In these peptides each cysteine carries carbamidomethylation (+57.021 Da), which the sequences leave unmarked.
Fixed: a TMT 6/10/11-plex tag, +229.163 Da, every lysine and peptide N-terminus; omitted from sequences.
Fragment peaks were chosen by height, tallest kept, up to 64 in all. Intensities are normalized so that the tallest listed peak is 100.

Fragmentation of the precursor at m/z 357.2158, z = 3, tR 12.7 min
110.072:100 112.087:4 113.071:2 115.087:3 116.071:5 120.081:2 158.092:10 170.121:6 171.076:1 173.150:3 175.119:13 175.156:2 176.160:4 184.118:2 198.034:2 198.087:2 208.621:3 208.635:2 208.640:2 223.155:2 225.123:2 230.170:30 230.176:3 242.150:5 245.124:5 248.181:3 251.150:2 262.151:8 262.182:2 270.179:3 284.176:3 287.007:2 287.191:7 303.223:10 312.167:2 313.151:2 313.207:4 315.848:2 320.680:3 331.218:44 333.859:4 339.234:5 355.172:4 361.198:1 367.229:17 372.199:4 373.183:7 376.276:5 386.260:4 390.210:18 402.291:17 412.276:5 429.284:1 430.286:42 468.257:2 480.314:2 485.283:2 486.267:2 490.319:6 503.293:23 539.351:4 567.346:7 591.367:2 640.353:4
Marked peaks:
- 175.119: y1 +R
- 262.151: y2 +S
- 390.210: y3 +Q
- 503.293: y4 +L
- 640.353: y5 +H
- 320.680: y5^2
- 331.218: b1 +T
- 430.286: b2 +V
- 567.346: b3 +H
- 284.176: b3^2
- 158.092: y1-NH3
- 245.124: y2-NH3
- 372.199: y3-H2O
- 373.183: y3-NH3
- 485.283: y4-H2O
- 486.267: y4-NH3
- 312.167: y5-NH3^2
- 412.276: b2-H2O
- 303.223: a1
- 402.291: a2
- 539.351: a3
- 223.155: int(HL-CO)
- 242.150: int(LQ)
- 251.150: int(HL)
- 110.072: imm(H)
- 112.087: imm(R-NH3)
- 230.170: cleaved tag
Candidate peptides:
1. TVHLQSR - confident
Modifications: only the fixed ones; Monoisotopic mass: 1068.6243 Da; Intensity explained: 76%; Bond coverage: 6 of 6; Protein's organism: Homo sapiens

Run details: This sample is of Homo sapiens origin. Recorded for this sample: run type: fraction series; material: cells; fraction: 8. The digest was prepared with trypsin. The fragmentation method was HCD, and the measurements were made on Q Exactive HF.